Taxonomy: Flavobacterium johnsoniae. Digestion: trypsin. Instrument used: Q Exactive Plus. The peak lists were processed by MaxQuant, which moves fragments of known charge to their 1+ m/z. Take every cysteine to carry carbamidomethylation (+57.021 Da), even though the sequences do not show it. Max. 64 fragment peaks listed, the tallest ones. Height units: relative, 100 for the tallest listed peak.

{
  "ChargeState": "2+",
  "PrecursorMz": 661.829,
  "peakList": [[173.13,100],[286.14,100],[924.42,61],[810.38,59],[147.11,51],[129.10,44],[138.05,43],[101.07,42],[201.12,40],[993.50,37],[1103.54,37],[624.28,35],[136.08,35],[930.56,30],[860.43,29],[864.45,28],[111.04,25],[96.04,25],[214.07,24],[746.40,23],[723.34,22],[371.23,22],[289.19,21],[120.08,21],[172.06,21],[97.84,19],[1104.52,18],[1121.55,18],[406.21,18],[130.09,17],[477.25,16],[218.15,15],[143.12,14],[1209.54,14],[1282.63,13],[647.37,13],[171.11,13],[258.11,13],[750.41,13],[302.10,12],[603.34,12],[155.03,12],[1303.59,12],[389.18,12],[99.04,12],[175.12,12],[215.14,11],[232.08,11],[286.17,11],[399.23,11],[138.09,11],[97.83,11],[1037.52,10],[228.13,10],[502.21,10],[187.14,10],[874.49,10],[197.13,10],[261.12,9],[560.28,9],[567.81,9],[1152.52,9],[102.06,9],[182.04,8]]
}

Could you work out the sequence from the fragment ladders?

From precursor m/z 661.829 and charge 2+, the neutral mass comes to 1321.643 Da.

y series, read from the C-terminus, beginning at water plus a proton (19.018):
y1 147.11: +128.09 = K
y3 406.21: +259.10 = a gap consistent with C(+57.02) + V, or M + Q
y4 477.25: +71.04 = A
y5 624.28: +147.03 = M(+15.99)
y6 723.34: +99.06 = V
y7 810.38: +87.04 = S
y8 924.42: +114.04 = N
y9 1037.52: +113.10 = L/I
MH+ exceeds the last y ion by 285.13, corresponding to a gap consistent with E + R, or V + W

b series (read from the N-terminus; start 1.007, a proton):
b2 171.11: +170.10 = a gap consistent with A + V, or G + L/I
b3 286.14: +115.03 = D
b4 399.23: +113.09 = L/I

Combined: {170.10}DLNSVM(+15.99)A{259.10}K. These steps give only the mass of each gap. L stands for leucine or isoleucine, which have the same mass.

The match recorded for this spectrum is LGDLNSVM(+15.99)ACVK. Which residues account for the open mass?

170.10 = LG (calculated 170.106)
259.10 = C(+57.02)V (calculated 259.099)
Calculated mass 1321.637 Da; observed 1321.643 Da.

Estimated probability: 99%
Peak identities:
y1-H2O: 129.10
y1-NH3: 130.09
a2: 143.12
y1: 147.11
b2: 171.11
b3: 286.14
a4: 371.23
y3-NH3: 389.18
b4: 399.23
y3: 406.21
y4: 477.25
y5-CH4SO: 560.28
y5: 624.28
y6: 723.34
y7: 810.38
y8-CH4SO: 860.43
y8: 924.42
y9: 1037.52
y10: 1152.52
y11: 1209.54